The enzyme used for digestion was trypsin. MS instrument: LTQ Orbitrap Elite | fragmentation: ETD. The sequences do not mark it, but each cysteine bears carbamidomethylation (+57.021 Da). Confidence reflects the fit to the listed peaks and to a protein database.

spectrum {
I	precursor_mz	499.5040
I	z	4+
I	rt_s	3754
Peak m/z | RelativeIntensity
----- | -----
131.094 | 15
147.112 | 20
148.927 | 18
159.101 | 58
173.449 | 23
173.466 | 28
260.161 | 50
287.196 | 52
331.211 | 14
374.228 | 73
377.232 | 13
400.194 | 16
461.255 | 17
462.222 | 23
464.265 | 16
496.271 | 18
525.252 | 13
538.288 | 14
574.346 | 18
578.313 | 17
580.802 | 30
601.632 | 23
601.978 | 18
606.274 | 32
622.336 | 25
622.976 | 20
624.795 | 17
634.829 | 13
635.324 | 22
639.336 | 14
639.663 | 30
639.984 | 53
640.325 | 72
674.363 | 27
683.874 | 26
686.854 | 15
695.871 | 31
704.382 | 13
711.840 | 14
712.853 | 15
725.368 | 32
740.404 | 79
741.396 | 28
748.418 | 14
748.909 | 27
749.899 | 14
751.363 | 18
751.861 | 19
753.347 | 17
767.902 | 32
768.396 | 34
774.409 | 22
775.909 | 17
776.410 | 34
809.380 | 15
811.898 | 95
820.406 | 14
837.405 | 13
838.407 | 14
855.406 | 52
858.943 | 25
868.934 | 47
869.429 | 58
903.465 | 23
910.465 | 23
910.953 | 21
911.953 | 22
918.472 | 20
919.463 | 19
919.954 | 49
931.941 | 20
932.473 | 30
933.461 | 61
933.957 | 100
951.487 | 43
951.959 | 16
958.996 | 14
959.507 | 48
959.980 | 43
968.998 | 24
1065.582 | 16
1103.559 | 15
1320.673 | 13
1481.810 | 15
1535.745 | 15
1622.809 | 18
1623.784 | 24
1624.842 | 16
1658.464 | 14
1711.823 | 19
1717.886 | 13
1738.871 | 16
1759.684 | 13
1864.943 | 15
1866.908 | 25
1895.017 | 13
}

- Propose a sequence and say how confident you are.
  IEDSSGFSHPGPPPLSSRK [confident, 99%]

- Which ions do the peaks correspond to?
    131.09 z(1)
  147.11 y(1)
  260.16 c(2)
  287.20 z(2)
  374.23 z(3)
  461.26 z(4)
  462.22 c(4)
  574.35 z(5)
  606.27 c(6)
  622.34 z(12) 2+
  695.87 z(13) 2+
  711.84 c(14) 2+
  753.35 c(7)
  767.90 z(15) 2+
  768.40 z(15) 2+ iso1
  811.90 c(16) 2+
  855.41 c(17) 2+
  868.93 z(17) 2+
  869.43 z(17) 2+ iso1
  933.46 c(18) 2+
  933.96 c(18) 2+ iso1
  1535.75 c(15)
  1622.81 c(16)
  1866.91 z(18)+H

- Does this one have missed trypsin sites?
  1 left uncut: after R18.

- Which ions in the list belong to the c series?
  c2, c4, c6, c7, c14, c15, c16, c17 and c18.